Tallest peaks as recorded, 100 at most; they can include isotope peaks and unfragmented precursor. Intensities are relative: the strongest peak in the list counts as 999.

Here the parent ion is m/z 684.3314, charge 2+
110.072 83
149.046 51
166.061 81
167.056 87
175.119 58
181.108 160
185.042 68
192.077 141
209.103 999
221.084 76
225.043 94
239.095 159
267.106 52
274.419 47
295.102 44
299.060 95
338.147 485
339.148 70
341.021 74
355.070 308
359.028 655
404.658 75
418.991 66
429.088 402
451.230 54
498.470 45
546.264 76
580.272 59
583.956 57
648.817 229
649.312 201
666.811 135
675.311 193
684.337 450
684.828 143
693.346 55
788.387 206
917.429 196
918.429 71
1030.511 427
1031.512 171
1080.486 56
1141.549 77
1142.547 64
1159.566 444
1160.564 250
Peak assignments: 110.072 = Imm-H | 175.119 = y(1) | 181.108 = a(2) | 209.103 = b(2) | 267.106 = internal-HE | 338.147 = b(3) | 339.148 = b(3) isotope | 451.230 = b(4) | 546.264 = y(4) | 580.272 = b(5) | 648.817 = y(10)^2 | 649.312 = y(10)^2 isotope | 675.311 = y(5) | 693.346 = b(6) | 788.387 = y(6) | 917.429 = y(7) | 918.429 = y(7) isotope | 1030.511 = y(8) | 1031.512 = y(8) isotope | 1141.549 = y(9)-H2O | 1142.547 = y(9)-H2O isotope | 1159.566 = y(9) | 1160.564 = y(9) isotope
Proposed peptide: AHELELEEQNR 99%
Elemental formula: C56H90N18O22
Calculated monoisotopic mass: 1366.6477 Da
Bond coverage: 8 of 10
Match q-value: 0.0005
Source protein: Synaptonemal complex protein ZIP1 (ZIP1, P31111)
Protein positions: 652-662
Taxon: Saccharomyces cerevisiae
Order taken from the database: E8-N10

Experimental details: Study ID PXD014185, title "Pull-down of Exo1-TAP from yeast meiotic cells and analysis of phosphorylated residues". The sample was taken from Saccharomyces cerevisiae. Conditions of this sample: strain: VBD2070; material: meiotic cells; genotype: ndt80 deletion, Exo1-TAP, inducible CDC5; treatment: CDC5 induction; time: 8 h 15 min in meiosis (1 h 15 min after CDC5 induction); medium: sporulation medium; extract: Exo1-TAP pull-down, excised gel band. The sample was digested using trypsin. Acquisition: HCD on Q Exactive HF-X.